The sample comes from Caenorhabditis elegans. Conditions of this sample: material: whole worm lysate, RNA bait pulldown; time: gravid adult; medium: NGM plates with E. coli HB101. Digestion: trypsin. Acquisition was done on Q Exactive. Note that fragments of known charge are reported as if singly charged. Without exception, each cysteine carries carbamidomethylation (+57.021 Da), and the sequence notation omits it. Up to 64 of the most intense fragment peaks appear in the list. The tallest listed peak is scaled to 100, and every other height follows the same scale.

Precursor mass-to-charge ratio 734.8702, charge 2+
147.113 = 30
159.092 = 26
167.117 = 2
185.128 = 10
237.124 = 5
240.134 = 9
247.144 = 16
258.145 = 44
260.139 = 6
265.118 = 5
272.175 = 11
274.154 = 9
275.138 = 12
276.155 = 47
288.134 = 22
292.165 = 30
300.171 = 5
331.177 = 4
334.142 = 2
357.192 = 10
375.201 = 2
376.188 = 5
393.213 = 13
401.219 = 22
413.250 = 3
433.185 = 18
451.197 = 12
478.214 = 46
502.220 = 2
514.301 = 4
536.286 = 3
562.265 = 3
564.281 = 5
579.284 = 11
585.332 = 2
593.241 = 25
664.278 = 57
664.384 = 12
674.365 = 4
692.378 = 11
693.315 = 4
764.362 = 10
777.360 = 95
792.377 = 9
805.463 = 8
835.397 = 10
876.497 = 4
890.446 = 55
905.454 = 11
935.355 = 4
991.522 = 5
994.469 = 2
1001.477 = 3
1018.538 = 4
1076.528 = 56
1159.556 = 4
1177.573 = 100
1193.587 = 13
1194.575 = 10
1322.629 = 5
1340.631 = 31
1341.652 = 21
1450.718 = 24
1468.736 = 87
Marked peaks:
y1 +K 147.113
y2 +E 276.155
y4 +SD 478.214
y5 +D 593.241
y6 +A 664.278
y7 +L 777.360
y8 +I 890.446
y9 +W 1076.528
y10 +T 1177.573
y11 +Y 1340.631
b2 +KY 292.165
b3 +T 393.213
b4 +W 579.284
b5 +I 692.378
b6 +L 805.463
b7 +A 876.497
b8 +D 991.522
b10 +SD 1193.587
b11 +E 1322.629
y2-H2O 258.145
y10-H2O 1159.556
b2-H2O 274.154
b2-NH3 275.138
b3-H2O 375.201
b3-NH3 376.188
b4-NH3 562.265
b5-H2O 674.365
a5 664.384
prec 1468.736
int LA 185.128
int YT-CO 237.124
int TW-CO 260.139
int YT 265.118
int WI-CO 272.175
int TW 288.134
int WI 300.171
int TWI 401.219
int YTW-H2O 433.185
int YTW 451.197
int TWIL 514.301
int YTWI 564.281
W immonium 159.092
Call: KYTWILADSDEK
Probability correct: 0.99
Backbone bonds with an ion: 10 of 11; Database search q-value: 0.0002; Protein match: Conserved secreted protein (stha-3, Q9XWS6); Location: 95-106; Species: Caenorhabditis elegans; Order not fixed by the main ion series: S9-D10